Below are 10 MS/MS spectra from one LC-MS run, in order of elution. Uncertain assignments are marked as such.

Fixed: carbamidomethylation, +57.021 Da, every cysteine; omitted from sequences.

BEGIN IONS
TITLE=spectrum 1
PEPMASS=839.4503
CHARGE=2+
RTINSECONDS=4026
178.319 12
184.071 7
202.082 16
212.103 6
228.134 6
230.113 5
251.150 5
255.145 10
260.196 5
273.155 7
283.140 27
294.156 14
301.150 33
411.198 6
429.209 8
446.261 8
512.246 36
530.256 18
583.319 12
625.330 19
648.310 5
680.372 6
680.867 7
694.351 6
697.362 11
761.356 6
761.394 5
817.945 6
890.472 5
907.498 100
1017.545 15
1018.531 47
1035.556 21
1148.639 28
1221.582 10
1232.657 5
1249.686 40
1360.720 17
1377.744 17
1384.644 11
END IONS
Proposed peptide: [Carbamyl]-GTVQTIQPLNHGELK
Certainty: probable, 85%
Lower-ranked matches: -
Fragment matches: b2-H2O = 184.071; b2 = 202.082; internal QT-H2O = 212.103; internal VQ = 228.134; internal QT = 230.113; y2 = 260.196; a3 = 273.155; b3-H2O = 283.140; b3 = 301.150; b4-H2O = 411.198; b4 = 429.209; y4 = 446.261; b5-H2O = 512.246; b5 = 530.256; y5 = 583.319; b6-H2O = 625.330; internal PLNHGE = 648.310; y12-H2O++ = 680.372; y12-NH3++ = 680.867; y6 = 697.362; y8-NH3 = 890.472; y8 = 907.498; y9-H2O = 1017.545; y9-NH3 = 1018.531; y9 = 1035.556; y10 = 1148.639; y11 = 1249.686; y12-NH3 = 1360.720; y12 = 1377.744

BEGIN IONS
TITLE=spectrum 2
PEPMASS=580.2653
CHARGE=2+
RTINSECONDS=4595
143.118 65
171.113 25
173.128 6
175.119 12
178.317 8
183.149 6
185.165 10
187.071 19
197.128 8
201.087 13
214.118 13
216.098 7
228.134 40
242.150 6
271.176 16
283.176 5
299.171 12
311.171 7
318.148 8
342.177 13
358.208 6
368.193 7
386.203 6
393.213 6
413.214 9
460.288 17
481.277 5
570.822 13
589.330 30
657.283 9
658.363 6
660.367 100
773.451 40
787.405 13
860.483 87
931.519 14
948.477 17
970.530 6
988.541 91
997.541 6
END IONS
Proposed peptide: [Carbamyl]-GLQADEVQAEG
Certainty: unlikely, 35%
Lower-ranked matches: -
Fragment matches: y2-H2O = 187.071; b2 = 214.118; b3 = 342.177; b4 = 413.214; b6 = 657.283

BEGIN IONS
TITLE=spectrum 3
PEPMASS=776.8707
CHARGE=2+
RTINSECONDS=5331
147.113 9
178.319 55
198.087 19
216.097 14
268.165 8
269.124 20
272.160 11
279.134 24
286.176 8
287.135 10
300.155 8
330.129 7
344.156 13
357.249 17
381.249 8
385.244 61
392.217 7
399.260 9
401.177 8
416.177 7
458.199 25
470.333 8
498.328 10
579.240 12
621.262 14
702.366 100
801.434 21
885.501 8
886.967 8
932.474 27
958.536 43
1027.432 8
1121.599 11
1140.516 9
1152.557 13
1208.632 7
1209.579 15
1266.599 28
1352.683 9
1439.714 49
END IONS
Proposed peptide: [Carbamyl]-ATAGGGYMVPEESIK
Certainty: probable, 90%
Lower-ranked matches: -
Fragment matches: y1 = 147.113; b2-H2O = 198.087; b2 = 216.097; b3-H2O = 269.124; b3 = 287.135; b4 = 344.156; y7-H2O++ = 392.217; b5 = 401.177; b6 = 458.199; b7 = 621.262; y6 = 702.366; y7 = 801.434; y8 = 932.474; y10 = 1152.557; y11 = 1209.579; y12 = 1266.599

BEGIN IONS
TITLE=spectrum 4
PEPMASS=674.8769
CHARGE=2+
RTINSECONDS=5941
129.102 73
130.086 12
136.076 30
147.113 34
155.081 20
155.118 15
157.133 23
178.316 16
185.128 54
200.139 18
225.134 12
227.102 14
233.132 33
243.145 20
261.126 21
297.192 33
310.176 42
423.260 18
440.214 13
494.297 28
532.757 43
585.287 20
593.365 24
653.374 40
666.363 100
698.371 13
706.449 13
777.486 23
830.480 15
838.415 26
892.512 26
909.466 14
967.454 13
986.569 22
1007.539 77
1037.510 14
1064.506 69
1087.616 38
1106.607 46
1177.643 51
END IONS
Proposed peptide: [Carbamyl]-KAVDDAIVALYK
Certainty: probable, 90%
Lower-ranked matches: -
Fragment matches: y1-H2O = 129.102; y1-NH3 = 130.086; imm Y = 136.076; y1 = 147.113; internal AI-CO = 157.133; internal AI = 185.128; b2-H2O = 225.134; b2 = 243.145; y2 = 310.176; y3 = 423.260; b4-NH3 = 440.214; y4 = 494.297; y5 = 593.365; parent-NH3++ = 666.363; y6 = 706.449; y7 = 777.486; y8 = 892.512; b9-NH3 = 909.466; y9 = 1007.539; y10 = 1106.607; y11 = 1177.643

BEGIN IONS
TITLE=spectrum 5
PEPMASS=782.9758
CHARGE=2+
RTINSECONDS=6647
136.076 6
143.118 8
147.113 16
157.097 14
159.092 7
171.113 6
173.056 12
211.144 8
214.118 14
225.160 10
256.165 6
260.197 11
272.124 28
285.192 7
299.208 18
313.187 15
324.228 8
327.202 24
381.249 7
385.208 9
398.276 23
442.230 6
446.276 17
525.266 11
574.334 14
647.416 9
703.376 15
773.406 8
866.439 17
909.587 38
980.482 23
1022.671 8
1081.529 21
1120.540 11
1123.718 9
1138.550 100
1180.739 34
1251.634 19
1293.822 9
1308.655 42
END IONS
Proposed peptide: [Carbamyl]-EVIGTLPVRPLTVK
Certainty: possible, 45%
Lower-ranked matches: [Carbamyl]-EVLGTLPVRPLTVK [possible, 45%]
Leucine and isoleucine cannot be told apart here.
Fragment matches (best match): y1 = 147.113; b1 = 173.056; b2 = 272.124; b3 = 385.208; b4 = 442.230; b5-H2O = 525.266; y12++ = 647.416; y8 = 909.587; y9 = 1022.671; y10 = 1123.718; y11 = 1180.739; y12 = 1293.822

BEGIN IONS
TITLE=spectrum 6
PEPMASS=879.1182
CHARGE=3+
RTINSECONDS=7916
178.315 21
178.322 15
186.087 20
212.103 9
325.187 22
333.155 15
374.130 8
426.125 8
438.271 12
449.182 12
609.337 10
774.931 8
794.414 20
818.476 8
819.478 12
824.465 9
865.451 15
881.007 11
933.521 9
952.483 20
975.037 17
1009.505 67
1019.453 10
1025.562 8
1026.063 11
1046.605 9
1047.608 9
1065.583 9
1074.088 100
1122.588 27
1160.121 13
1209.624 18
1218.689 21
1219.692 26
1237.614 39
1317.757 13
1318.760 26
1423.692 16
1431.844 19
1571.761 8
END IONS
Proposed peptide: DSNGNPTGMLVARPNAMILYSTLAK with an M+1 precursor
Certainty: possible, 50%
Lower-ranked matches: DSNGNPTGMLVARPNAM[Oxidation]ILYATLAK with an M+1 precursor [unlikely, 35%]
Another sequence also explains some of the peaks.
Fragment matches (best match): b4 = 374.130; y14++ = 774.931; y15++ = 824.465; y16++ = 881.007; y18++ = 975.037; y19++ = 1025.562; y19++ isotope = 1026.063; y20-NH3++ = 1065.583; y20++ = 1074.088; y21-NH3++ = 1122.588

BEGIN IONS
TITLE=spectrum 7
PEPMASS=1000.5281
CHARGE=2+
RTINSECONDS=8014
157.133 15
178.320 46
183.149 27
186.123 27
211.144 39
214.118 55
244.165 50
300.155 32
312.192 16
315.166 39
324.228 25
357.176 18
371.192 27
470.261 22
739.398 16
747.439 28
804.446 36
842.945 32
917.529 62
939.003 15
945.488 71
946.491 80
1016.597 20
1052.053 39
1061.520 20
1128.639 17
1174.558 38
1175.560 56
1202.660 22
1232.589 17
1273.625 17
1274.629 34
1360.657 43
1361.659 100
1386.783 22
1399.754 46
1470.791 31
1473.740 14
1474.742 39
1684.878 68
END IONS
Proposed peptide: NVTPLLSVNDPSLMAAMPK with an M+2 precursor
Certainty: possible, 45%
Lower-ranked matches: NVTPLLSVNDPALM[Oxidation]AAMPK with an M+2 precursor [possible, 45%]
Another sequence also explains some of the peaks.
Fragment matches (best match): a2 = 186.123; b2 = 214.118; y2 = 244.165; internal TPL = 312.192; b3 = 315.166; internal PLL = 324.228; y9 = 945.488; y9 isotope = 946.491; y11 = 1174.558; y11 isotope = 1175.560; y12 = 1273.625; y12 isotope = 1274.629; y13 = 1360.657; y13 isotope = 1361.659; y14 = 1473.740; y14 isotope = 1474.742

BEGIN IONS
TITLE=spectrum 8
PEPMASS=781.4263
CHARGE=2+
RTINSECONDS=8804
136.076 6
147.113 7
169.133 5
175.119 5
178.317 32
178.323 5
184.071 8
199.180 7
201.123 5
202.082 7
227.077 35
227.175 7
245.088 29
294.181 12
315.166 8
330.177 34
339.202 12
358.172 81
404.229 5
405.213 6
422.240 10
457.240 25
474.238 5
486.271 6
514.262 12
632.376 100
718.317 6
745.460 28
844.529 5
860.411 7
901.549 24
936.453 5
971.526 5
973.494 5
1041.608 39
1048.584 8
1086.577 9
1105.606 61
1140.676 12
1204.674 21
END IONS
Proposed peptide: [Carbamyl]-SNLVGM[Oxidation]GVLPLQFK
Certainty: probable, 90%
Lower-ranked matches: -
Fragment matches: y1 = 147.113; b2-H2O = 227.077; b2 = 245.088; y2 = 294.181; a3 = 330.177; internal PLQ = 339.202; b3 = 358.172; y3-H2O = 404.229; y3-NH3 = 405.213; y3 = 422.240; b4 = 457.240; internal PLQF = 486.271; b5 = 514.262; y5 = 632.376; b7 = 718.317; y6 = 745.460; y7 = 844.529; y8 = 901.549; y10-CH4SO = 1041.608; y9 = 1048.584; y10 = 1105.606; y11-CH4SO = 1140.676; y11 = 1204.674

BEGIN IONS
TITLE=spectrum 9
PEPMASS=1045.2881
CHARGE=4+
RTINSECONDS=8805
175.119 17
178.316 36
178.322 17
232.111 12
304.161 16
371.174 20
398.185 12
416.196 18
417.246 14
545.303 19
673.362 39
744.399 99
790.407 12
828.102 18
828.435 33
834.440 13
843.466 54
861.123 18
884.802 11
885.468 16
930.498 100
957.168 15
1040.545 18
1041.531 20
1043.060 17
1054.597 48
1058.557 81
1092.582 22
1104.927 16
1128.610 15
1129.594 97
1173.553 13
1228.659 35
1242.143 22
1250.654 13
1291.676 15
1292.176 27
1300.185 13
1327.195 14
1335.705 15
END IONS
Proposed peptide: no peptide assigned

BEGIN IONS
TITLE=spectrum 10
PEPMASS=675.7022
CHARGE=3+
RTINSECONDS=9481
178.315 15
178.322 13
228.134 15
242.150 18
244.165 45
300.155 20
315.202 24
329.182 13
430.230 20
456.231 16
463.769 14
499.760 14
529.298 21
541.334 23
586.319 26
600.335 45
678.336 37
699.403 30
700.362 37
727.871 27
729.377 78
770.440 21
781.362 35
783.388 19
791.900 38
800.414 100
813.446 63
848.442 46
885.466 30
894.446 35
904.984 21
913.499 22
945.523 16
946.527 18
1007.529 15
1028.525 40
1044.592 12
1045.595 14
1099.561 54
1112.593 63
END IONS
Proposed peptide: [Carbamyl]-AITKDQLIADLAEAVDAPK
Certainty: possible, 45%
Lower-ranked matches: [Carbamyl]-ALTKDQLIADLAEAVDAPK [possible, 45%]
Leucine and isoleucine cannot be told apart here.
Fragment matches (best match): b2 = 228.134; internal QL = 242.150; y2 = 244.165; internal IAD = 300.155; y3 = 315.202; b3 = 329.182; y4 = 430.230; b8++ = 463.769; y5 = 529.298; y6 = 600.335; b6 = 700.362; y7 = 729.377; y8-NH3 = 783.388; y8 = 800.414; b7 = 813.446; y9 = 913.499; y10 = 1028.525; y11 = 1099.561; b10 = 1112.593

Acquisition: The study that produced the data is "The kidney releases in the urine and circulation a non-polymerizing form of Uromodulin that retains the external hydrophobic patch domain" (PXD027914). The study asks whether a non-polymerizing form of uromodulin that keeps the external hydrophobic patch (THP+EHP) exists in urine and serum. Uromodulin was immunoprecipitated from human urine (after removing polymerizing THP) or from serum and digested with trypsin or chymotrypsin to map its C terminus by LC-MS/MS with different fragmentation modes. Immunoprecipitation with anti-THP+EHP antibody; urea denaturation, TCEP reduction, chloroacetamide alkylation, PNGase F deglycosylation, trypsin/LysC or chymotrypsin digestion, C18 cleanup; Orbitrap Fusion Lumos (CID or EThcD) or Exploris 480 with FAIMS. The sample: organism: Homo sapiens; method: Orbitrap Fusion Lumos, trypsin digest, EThcD. Digestion was done with trypsin. Fragmented using HCD.